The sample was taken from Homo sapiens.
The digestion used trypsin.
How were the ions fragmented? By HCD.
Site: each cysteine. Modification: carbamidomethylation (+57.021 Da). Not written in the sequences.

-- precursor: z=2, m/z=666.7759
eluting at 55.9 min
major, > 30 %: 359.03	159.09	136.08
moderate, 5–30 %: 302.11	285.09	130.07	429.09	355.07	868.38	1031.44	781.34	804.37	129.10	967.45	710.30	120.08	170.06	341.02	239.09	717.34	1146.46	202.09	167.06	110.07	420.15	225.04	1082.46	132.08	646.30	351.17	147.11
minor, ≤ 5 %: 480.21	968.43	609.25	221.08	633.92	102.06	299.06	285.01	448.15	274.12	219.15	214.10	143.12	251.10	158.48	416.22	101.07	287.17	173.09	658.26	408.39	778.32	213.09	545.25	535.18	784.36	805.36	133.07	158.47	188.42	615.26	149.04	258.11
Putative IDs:
1) WDYSATEEGM(+15.99)K, high
PTMs: oxidation on M10
Calculated monoisotopic mass: 1331.5340 Da
Error: +2.4 ppm
Matched intensity: 43%
Cleavages seen: 9 of 10
Identified fragments: 147.11 [y1], 351.17 [y3], 480.21 [y4], 609.25 [y5], 710.30 [y6], 781.34 [y7], 868.38 [y8], 1031.44 [y9], 1146.46 [y10], 302.11 [b2], 129.10 [y1-H2O], 287.17 [y3-CH4SO], 646.30 [y6-CH4SO], 717.34 [y7-CH4SO], 804.37 [y8-CH4SO], 1082.46 [y10-CH4SO], 274.12 [a2], 658.26 [precursor-NH3++], 102.06 [imm(E)], 136.08 [imm(Y)], 159.09 [imm(W)]